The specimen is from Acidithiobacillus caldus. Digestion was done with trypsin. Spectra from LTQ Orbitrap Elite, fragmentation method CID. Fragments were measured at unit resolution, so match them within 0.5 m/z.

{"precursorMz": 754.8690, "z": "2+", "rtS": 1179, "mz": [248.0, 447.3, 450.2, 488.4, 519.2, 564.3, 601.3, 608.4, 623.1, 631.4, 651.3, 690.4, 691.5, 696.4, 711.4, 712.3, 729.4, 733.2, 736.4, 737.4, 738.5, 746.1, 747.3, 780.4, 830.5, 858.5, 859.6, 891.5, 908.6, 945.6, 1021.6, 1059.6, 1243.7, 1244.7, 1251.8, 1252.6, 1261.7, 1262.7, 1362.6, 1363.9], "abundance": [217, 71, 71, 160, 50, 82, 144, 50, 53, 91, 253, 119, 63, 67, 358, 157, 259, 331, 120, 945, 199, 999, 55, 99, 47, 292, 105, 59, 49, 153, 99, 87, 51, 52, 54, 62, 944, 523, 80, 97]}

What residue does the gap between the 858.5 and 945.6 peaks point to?
The gap is 87.1, which matches serine (S), residue mass 87.0.

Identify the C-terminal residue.
Lysine (K).

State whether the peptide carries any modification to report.
None to report.

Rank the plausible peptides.
1) TRTELQESNSDTK [confident, 99%]

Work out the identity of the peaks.
precursor-H2O++ (746.1); b11 (1261.7); b11 isotope (1262.7); b6-H2O (711.4); b7 (858.5); b6 (729.4); y6 (651.3); y2 (248.0); b4 (488.4); b6-H2O isotope (712.3); b8 (945.6); b5 (601.3); b7 isotope (859.6); y7 (780.4); y9 (1021.6); b11++ (631.4); b9 (1059.6); y5 (564.3); b12 (1362.6); y4 (450.2); y8-NH3 (891.5); y11 (1251.8); b11-NH3 (1244.7); b11-H2O (1243.7); y8 (908.6); a7 (830.5)

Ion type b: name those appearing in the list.
b4, b5, b6, b7, b8, b9, b11 and b12.

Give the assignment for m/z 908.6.
The peak at m/z 908.6 is assigned to y8, which represents the last 8 residues (QESNSDTK), charge 1+.